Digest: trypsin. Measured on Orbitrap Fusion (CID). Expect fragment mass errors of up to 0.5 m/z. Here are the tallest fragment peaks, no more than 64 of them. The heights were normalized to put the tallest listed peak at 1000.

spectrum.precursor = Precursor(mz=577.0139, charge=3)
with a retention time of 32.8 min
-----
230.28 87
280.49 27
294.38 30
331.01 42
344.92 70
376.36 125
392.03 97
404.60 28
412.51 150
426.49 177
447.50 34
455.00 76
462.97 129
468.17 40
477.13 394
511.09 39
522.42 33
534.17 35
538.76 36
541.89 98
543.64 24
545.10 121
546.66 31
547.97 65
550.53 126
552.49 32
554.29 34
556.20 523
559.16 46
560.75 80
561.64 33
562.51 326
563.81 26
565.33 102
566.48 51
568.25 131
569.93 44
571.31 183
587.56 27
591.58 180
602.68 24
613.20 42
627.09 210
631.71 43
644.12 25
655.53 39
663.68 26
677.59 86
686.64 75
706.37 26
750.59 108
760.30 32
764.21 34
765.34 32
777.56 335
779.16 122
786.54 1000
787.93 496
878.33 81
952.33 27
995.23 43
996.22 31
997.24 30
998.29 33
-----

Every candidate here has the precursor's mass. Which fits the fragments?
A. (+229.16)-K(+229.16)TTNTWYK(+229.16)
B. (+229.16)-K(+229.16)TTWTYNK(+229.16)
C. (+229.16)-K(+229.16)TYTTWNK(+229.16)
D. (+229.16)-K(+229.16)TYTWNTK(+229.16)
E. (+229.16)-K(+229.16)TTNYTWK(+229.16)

Which one? D, (+229.16)-K(+229.16)TYTWNTK(+229.16). Totals of matched b and y ions: 6 for A, 7 for B, 11 for C, 14 for D and 9 for E.

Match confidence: near certain
What each peak is: 376.36 (y1) | 426.49 (b3++) | 477.13 (b4++) | 569.93 (b5++) | 571.31 (precursor-H2O+++) | 587.56 (b1) | 591.58 (y3) | 627.09 (b6++) | 677.59 (b7++) | 777.56 (y4) | 878.33 (y5)